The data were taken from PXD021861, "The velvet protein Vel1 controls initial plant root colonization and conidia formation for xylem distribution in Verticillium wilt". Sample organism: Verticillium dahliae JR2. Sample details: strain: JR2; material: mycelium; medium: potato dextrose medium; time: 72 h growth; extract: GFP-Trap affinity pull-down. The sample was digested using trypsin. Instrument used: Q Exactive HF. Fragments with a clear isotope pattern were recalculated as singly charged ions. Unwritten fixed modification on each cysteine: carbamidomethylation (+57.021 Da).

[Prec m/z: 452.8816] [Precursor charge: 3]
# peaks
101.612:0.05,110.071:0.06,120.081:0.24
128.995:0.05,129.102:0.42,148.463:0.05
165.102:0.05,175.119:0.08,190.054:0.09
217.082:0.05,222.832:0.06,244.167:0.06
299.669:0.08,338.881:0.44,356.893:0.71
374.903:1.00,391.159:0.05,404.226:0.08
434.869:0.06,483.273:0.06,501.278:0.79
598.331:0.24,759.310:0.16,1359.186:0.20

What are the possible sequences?
- [+42.0106]-M[+15.9949]DRPSNPPTQR (near certain)

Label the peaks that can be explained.
175.119 y1
190.054 b1
299.669 y5^2
404.226 y3
483.273 y4-H2O
501.278 y4
598.331 y5
759.310 b6